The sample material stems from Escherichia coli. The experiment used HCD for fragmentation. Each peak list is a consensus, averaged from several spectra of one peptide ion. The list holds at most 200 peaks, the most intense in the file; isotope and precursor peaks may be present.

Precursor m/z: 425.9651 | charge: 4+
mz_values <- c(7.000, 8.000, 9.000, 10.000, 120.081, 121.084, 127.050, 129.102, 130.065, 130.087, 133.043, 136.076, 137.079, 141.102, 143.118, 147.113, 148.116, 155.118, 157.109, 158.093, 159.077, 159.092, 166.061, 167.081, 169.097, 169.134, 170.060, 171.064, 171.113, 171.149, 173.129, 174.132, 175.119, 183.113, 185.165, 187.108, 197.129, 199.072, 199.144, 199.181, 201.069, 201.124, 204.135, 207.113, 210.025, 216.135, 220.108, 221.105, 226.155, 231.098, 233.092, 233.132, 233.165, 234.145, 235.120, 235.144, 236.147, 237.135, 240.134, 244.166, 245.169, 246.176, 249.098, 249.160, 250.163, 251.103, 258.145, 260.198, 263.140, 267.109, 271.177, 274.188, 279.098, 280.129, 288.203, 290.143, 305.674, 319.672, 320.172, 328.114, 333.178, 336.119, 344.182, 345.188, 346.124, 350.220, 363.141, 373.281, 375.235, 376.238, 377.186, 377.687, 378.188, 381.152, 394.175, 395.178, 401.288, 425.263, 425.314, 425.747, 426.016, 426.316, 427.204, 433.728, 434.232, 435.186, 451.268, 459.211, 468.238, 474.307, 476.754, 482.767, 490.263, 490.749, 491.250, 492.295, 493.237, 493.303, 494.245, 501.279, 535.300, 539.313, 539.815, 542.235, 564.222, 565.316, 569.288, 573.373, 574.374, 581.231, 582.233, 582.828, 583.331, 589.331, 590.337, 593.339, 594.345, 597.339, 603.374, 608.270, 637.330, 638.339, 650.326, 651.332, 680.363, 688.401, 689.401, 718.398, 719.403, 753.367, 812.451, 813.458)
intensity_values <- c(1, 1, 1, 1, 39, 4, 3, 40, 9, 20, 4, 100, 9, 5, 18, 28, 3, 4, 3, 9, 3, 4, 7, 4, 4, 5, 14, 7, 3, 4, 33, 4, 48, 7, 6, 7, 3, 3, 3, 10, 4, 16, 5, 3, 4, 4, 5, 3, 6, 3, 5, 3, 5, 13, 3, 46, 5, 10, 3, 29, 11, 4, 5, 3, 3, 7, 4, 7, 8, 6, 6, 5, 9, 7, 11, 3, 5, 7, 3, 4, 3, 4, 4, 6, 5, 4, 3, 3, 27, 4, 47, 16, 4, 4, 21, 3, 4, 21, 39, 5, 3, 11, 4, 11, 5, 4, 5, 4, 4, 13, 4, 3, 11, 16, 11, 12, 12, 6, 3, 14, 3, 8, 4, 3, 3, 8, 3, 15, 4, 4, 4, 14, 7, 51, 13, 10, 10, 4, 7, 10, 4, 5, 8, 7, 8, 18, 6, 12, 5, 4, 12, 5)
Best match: RSTVGHDLNLDVC(+57.02)SK, 99%
Molecular formula: C69H117N23O25S
Theoretical neutral mass: 1699.8312 Da
Explained intensity: 21%
Cleavages seen: 10 of 14
From protein: Large ribosomal subunit protein bL31 (rpmE, P0A7M9)
Position in protein: 25-39
Taxon: Escherichia coli
Explained peaks:
129.10	y1-H2O
130.09	y1-NH3
133.04	imm C(cam)
147.11	y1
148.12	y1 isotope
216.14	y2-H2O
234.15	y2
319.67	b6++
320.17	b6++ isotope
345.19	b3
377.19	b7++
377.69	b7++ isotope
378.19	b7++ 2nd isotope
394.18	y3
395.18	y3 isotope
433.73	b8++
434.23	b8++ isotope
490.75	b9++
491.25	b9++ isotope
501.28	b5
608.27	y5
638.34	b6
753.37	b7